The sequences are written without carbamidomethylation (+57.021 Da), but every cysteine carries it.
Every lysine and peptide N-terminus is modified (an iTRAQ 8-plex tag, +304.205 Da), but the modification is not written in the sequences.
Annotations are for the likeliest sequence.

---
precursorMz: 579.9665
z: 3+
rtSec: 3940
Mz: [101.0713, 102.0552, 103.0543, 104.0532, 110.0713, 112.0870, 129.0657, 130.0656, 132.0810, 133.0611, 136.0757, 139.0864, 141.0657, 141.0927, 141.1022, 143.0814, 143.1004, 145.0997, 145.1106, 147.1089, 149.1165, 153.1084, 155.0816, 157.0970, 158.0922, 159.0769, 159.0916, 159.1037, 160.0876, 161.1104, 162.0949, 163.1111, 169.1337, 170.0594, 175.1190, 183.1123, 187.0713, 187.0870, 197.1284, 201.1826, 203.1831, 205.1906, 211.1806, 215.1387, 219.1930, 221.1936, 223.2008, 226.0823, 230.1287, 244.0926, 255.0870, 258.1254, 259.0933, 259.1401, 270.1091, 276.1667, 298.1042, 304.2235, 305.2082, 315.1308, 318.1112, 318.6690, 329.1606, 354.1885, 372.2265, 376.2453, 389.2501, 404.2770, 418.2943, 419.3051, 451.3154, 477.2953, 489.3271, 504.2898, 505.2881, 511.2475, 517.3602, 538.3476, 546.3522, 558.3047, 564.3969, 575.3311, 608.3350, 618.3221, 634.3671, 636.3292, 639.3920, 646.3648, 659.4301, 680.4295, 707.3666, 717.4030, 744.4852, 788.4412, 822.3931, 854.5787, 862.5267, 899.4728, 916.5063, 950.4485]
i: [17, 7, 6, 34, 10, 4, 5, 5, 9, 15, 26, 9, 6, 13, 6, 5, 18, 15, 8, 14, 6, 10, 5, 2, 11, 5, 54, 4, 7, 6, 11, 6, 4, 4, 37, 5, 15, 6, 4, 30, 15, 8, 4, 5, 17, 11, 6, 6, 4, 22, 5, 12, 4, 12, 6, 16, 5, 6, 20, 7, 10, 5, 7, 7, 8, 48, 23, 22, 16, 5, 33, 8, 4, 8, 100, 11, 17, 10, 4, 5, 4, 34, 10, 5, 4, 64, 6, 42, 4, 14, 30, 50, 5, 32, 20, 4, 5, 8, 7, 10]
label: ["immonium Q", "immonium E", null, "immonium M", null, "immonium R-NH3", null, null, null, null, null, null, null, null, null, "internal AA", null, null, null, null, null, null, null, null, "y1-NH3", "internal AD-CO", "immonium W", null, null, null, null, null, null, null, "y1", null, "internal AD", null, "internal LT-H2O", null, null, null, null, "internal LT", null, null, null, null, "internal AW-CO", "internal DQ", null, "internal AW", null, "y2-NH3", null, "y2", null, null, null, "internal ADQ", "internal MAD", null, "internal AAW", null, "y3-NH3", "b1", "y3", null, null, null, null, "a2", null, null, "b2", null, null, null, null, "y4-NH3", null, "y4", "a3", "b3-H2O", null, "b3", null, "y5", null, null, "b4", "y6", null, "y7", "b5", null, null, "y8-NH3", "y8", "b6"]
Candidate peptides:
#1 AEMADQAAAWLTR [almost certain, 99%]
PTMs: only the fixed ones; Precursor mass error: -2.6 ppm; Intensity explained: 58%; Backbone bonds with an ion: 12 of 12; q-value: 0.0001; From protein: Complement C4-B (C4B, P0C0L5); Location: 1279-1291; Observed mass: 1736.878 Da

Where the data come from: The sample comes from Homo sapiens. The sample: material: uterosacral ligament connective tissue. Digestion protease: trypsin. The mass spectrometer was Q Exactive.